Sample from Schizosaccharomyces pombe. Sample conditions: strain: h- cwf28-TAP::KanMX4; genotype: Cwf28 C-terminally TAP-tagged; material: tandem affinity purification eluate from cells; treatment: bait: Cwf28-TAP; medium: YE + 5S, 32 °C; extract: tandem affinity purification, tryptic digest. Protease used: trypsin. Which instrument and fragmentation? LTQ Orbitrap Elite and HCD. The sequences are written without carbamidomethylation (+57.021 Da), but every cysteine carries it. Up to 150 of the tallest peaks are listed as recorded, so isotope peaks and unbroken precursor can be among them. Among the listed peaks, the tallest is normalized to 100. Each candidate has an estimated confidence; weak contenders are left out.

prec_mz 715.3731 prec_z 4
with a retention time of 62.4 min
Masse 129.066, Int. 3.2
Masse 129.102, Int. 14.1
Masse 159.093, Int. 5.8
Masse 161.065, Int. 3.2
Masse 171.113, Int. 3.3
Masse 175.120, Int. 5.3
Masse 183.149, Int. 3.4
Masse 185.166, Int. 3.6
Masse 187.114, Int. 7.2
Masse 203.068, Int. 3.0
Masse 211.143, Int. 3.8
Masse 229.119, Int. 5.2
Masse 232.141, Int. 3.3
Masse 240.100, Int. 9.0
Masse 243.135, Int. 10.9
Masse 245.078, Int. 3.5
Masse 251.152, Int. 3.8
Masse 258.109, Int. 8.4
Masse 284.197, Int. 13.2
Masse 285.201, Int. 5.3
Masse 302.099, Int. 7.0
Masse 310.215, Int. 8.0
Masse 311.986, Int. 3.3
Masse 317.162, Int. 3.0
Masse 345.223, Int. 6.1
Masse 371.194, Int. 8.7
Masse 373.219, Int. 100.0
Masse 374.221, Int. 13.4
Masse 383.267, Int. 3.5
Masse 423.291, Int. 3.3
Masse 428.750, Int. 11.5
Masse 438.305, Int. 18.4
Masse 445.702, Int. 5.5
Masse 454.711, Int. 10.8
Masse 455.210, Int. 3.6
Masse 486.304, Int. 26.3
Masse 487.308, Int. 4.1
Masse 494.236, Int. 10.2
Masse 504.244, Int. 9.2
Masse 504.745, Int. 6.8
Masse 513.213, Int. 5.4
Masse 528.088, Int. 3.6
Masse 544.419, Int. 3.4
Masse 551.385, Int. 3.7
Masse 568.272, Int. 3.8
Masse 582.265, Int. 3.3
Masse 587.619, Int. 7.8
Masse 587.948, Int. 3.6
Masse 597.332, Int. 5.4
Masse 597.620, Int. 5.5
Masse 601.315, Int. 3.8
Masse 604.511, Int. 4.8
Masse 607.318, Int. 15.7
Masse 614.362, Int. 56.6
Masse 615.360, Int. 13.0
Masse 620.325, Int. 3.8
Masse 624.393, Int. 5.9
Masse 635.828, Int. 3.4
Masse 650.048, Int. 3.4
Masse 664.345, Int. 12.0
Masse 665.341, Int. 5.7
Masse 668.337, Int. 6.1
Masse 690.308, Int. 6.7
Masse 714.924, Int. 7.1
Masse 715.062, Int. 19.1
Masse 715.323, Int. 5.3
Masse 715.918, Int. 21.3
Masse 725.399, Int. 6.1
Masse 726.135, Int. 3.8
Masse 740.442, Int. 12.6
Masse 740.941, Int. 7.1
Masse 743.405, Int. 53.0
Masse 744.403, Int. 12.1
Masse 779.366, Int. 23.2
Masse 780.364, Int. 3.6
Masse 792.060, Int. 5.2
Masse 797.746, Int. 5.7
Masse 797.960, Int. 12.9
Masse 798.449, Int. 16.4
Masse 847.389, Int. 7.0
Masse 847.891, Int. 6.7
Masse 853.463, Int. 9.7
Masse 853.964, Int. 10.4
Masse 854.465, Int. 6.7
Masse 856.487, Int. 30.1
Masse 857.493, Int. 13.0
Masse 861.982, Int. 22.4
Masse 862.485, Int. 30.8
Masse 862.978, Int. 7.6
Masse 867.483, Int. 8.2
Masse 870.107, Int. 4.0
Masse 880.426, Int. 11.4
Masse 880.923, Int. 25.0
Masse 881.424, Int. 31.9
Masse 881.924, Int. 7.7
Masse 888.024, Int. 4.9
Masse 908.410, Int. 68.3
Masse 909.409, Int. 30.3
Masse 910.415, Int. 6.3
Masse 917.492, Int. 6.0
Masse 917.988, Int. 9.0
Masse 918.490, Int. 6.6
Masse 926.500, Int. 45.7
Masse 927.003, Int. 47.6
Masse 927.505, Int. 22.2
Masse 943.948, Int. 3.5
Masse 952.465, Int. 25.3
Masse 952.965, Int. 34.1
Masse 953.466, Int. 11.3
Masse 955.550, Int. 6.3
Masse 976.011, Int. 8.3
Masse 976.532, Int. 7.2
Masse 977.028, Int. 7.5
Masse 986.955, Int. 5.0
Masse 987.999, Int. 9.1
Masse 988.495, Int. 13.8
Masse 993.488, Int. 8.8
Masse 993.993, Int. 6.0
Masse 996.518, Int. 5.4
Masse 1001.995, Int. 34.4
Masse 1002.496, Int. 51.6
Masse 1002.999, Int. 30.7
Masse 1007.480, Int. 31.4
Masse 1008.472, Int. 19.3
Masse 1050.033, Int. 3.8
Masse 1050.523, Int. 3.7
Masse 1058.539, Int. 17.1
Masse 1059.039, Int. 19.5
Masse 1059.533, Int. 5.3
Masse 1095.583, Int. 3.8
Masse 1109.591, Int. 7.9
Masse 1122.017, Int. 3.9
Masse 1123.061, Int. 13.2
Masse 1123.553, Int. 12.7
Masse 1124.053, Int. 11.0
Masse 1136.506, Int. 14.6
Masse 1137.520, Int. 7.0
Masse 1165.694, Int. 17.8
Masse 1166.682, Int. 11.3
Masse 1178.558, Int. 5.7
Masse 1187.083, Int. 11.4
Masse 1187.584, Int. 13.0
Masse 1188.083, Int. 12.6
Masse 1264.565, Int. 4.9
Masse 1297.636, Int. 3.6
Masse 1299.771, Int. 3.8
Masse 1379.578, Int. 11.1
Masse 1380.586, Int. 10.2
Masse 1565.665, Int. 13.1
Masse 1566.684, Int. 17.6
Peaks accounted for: 159.093 imm W | 171.113 LG internal | 175.120 y(1) | 183.149 PL-CO internal | 187.114 y(3)²⁺ | 211.143 PL internal | 229.119 EV internal | 240.100 EQ-H2O internal | 243.135 LE internal | 245.078 DE internal | 251.152 b(2) | 258.109 EQ internal | 302.099 GDE internal | 310.215 PLV internal | 371.194 IEQ internal | 373.219 y(3) | 374.221 y(3) M+1 | 428.750 y(7)²⁺ | 438.305 KPLV internal | 445.702 b(8)-H2O²⁺ | 454.711 b(8)²⁺ | 455.210 b(8)²⁺ M+1 | 486.304 y(4) | 487.308 y(4) M+1 | 494.236 b(4) | 504.244 b(9)²⁺ | 504.745 b(9)²⁺ M+1 | 597.332 y(5)-NH3 | 597.620 b(15)³⁺ | 607.318 b(5) | 614.362 y(5) | 615.360 y(5) M+1 | 664.345 b(6) | 668.337 b(17)³⁺ | 690.308 b(12)²⁺ | 725.399 y(6)-H2O | 740.442 y(12)²⁺ | 740.941 y(12)²⁺ M+1 | 743.405 y(6) | 744.403 y(6) M+1 | 779.366 b(7) | 780.364 b(7) M+1 | 797.960 y(13)²⁺ | 847.389 b(14)²⁺ | 847.891 b(14)²⁺ M+1 | 853.463 y(14)-NH3²⁺ | 853.964 y(14)-NH3²⁺ M+1 | 854.465 y(14)-NH3²⁺ M+2 | 856.487 y(7) | 857.493 y(7) M+1 | 861.982 y(14)²⁺ | 862.485 y(14)²⁺ M+1 | 870.107 y(22)³⁺ | 908.410 b(8) | 909.409 b(8) M+1 | 910.415 b(8) M+2 | 917.492 y(15)-H2O²⁺ | 917.988 y(15)-NH3²⁺ | 918.490 y(15)-NH3²⁺ M+1 | 926.500 y(15)²⁺ | 927.003 y(15)²⁺ M+1 | 927.505 y(15)²⁺ M+2 | 943.948 b(16)-NH3²⁺ | 952.465 b(16)²⁺ | 952.965 b(16)²⁺ M+1 | 953.466 b(16)²⁺ M+2 | 955.550 y(8) | 993.488 b(17)-NH3²⁺ | 993.993 b(17)-NH3²⁺ M+1 | 1001.995 b(17)²⁺ | 1002.496 b(17)²⁺ M+1 | 1002.999 b(17)²⁺ M+2 | 1007.480 b(9) | 1050.033 b(18)-NH3²⁺ | 1058.539 b(18)²⁺ | 1059.039 b(18)²⁺ M+1 | 1059.533 b(18)²⁺ M+2 | 1123.061 b(19)²⁺ | 1123.553 b(19)²⁺ M+1 | 1124.053 b(19)²⁺ M+2 | 1136.506 b(10) | 1165.694 y(10) | 1178.558 b(20)-NH3²⁺ | 1187.083 b(20)²⁺ | 1187.584 b(20)²⁺ M+1 | 1188.083 b(20)²⁺ M+2 | 1264.565 b(11) | 1565.665 b(13)
Peptide call: HLENLGDEVEQDWKPLVIEQIPTR, 99%
Molecular formula: C127H200N34O41 | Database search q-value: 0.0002 | Source protein: Pre-mRNA-splicing factor cwf12 (cwf12, O74370) | Location: 174-197 | Stretches of unproven order: H1-L2, E3-N4, P22-T23